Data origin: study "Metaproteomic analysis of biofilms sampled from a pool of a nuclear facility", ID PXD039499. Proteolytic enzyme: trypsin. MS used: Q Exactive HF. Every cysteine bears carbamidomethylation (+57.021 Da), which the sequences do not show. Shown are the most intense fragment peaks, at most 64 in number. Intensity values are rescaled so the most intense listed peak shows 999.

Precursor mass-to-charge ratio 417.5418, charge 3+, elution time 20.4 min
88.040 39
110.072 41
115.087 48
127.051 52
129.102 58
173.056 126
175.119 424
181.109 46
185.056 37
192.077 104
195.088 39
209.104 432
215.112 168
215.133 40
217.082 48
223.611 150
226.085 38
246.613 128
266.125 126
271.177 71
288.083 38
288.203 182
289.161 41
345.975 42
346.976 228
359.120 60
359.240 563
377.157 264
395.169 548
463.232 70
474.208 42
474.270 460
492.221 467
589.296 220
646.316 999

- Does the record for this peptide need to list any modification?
  Modifications to report: none.

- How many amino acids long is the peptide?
  The peptide is 12 residues long.

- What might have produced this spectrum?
  AHGEPLGDDAIR
Conf.: very strong, 99%

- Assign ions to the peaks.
  175.119 is y1, 288.203 is y2, 359.240 is y3, 474.270 is y4, 589.296 is y5, 646.316 is y6, 209.104 is b2, 266.125 is b3, 395.169 is b4, 492.221 is b5, 246.613 is b5^2, 271.177 is y2-17, 377.157 is b4-18, 474.208 is b5-18, 181.109 is a2, 173.056 is int GD, 195.088 is int HG, 288.083 is int GDD, 359.120 is int GDDA, 88.040 is immonium D, 110.072 is immonium H

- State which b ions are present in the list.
  b2, b3, b4 and b5.

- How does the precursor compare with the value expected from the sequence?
  -1.2 ppm, based on a calculated m/z of 417.5423.